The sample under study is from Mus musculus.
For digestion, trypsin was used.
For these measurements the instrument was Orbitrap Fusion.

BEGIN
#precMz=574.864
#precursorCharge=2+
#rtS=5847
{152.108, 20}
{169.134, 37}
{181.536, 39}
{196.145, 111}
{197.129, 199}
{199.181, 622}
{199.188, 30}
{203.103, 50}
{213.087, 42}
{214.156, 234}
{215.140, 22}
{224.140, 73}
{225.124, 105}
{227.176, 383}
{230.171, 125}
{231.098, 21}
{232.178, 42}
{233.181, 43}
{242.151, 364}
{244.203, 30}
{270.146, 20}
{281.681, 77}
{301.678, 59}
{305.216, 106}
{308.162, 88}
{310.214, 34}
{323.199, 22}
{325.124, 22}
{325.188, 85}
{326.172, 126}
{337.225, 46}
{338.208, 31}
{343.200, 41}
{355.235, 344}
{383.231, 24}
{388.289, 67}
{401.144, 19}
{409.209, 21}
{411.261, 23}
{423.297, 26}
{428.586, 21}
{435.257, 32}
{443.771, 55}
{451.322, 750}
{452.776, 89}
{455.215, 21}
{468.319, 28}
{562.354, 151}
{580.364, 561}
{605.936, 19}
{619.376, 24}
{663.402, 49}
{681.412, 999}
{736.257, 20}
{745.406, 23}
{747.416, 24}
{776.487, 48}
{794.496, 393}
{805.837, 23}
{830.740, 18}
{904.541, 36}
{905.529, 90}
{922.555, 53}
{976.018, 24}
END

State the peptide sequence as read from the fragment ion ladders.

Precursor m/z 574.864, charge 2+, neutral mass 1147.713 Da.

y series | from C-terminus | start H2O + H+ (19.018):
y1 451.322: +432.304 = K(+304.21)
y2 580.364: +129.042 = E
y3 681.412: +101.048 = T
y4 794.496: +113.084 = L/I
y5 922.555: +128.059 = Q
Difference between MH+ and the last y ion: 226.17 = tentatively L/I + L/I

b ladder from the N-terminus, baseline proton = 1.007:
b2 227.176: +226.169 = tentatively L/I + L/I
b3 355.235: +128.059 = Q
b4 468.319: +113.084 = L/I
Delta (MH+ - H2O - last b): 662.39 = unidentified residues

Reading, N- to C-terminus: (226.169 Da)QLTEK(tmtpro) (unresolved stretches are given as masses). I and L are not distinguished.

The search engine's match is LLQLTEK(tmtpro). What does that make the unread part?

Gap 226.169 -> LL (226.168)
Calculated mass 1147.714 Da; observed 1147.713 Da.

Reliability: near certain, 99%
Peaks accounted for: 197.129 internal-LT-H2O; 199.181 a2; 203.103 internal-TE-CO; 213.087 internal-TE-H2O; 214.156 internal-LQ-CO; 215.140 internal-LT; 227.176 b2; 231.098 internal-TE; 242.151 internal-LQ; 305.216 tag ion; 325.188 internal-QLT-H2O; 337.225 b3-H2O; 338.208 b3-NH3; 343.200 internal-QLT; 355.235 b3; 451.322 y1; 452.776 y5-H2O²⁺; 468.319 b4; 562.354 y2-H2O; 580.364 y2; 663.402 y3-H2O; 681.412 y3; 776.487 y4-H2O; 794.496 y4; 904.541 y5-H2O; 905.529 y5-NH3; 922.555 y5